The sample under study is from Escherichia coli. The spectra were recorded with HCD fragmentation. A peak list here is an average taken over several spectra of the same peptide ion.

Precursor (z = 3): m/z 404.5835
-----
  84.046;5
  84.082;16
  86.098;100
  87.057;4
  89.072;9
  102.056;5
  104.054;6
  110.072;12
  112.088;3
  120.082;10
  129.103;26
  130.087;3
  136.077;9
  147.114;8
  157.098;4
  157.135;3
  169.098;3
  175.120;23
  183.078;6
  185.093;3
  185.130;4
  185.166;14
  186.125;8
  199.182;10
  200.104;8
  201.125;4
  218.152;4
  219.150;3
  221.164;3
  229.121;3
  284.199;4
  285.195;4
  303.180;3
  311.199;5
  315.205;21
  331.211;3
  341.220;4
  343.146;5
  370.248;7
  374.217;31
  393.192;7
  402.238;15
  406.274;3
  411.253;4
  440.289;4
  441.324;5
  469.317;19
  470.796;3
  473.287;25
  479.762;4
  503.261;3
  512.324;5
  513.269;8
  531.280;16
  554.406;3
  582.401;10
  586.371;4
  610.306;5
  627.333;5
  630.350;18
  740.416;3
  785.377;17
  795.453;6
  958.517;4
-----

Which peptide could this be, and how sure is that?
GKALVIVESPAK
How sure: 99%

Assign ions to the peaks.
  84.046 imm(E-H2O)
  84.082 imm(K-NH3)
  86.098 imm(L/I)
  102.056 imm(E)
  120.082 b3-H2O^2
  129.103 y1-H2O
  130.087 y1-NH3
  147.114 y1
  157.098 int SP-CO
  157.135 int AL-CO
  169.098 b2-NH3
  185.093 int SP
  185.130 int AL
  186.125 b2
  201.125 y2-NH3
  218.152 y2
  229.121 int VE
  284.199 int ALV
  315.205 y3
  370.248 b4
  402.238 y4
  441.324 a5
  469.317 b5
  513.269 y5-H2O
  531.280 y5
  554.406 a6
  582.401 b6
  630.350 y6

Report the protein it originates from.
DNA topoisomerase 1 (topA, P06612), residues 2 to 13.